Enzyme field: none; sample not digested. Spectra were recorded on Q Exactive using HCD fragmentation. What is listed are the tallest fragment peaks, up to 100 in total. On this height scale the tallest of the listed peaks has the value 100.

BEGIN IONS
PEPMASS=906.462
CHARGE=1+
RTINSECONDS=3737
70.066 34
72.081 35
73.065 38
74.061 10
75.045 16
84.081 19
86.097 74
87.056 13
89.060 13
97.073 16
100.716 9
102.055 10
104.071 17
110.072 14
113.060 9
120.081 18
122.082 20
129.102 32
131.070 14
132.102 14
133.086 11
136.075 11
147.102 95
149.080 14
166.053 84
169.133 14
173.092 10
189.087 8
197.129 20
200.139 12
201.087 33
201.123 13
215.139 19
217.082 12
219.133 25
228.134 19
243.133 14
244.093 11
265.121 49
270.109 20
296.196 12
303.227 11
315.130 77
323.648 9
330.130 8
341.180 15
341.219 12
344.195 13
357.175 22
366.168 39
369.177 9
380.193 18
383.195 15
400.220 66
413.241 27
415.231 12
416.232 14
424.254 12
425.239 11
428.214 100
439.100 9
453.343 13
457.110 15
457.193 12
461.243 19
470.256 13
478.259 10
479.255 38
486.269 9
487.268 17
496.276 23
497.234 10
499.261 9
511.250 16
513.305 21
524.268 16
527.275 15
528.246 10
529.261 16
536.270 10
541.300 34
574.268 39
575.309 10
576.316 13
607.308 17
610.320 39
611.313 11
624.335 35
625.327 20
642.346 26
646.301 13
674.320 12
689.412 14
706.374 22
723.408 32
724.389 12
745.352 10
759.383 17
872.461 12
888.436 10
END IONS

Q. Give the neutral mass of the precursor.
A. The neutral mass is 905.455 Da, from (m/z − 1.00728) × 1.

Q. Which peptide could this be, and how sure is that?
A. AENILTVM[Oxidation]
ID confidence: 99%

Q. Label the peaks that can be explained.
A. Imm-V 72.081, Imm-T 74.061, Imm-L/I 86.097, Imm-N 87.056, Imm-E 102.055, y1 166.053, a2 173.092, b2 201.087, y2-CH4SO 201.123, y2 265.121, b3 315.130, internal NIL 341.219, internal ENI 357.175, y3 366.168, a4 400.220, b4 428.214, y4-H2O 461.243, y4 479.255, a5 513.305, b5-NH3 524.268, b5 541.300, b6-H2O 624.335, b6-NH3 625.327, b6 642.346, y6 706.374, b7-H2O 723.408, b7-NH3 724.389

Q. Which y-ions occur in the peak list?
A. y1, y2, y3, y4 and y6.

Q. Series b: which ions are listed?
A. b2, b3, b4, b5 and b6.

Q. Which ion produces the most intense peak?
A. The identity of the m/z 428.214 peak is b4: the first 4 residues (AENI), charge 1+.

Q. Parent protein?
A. Leucine-rich PPR motif-containing protein, mitochondrial (LRPPRC, P42704), residues 251 to 258.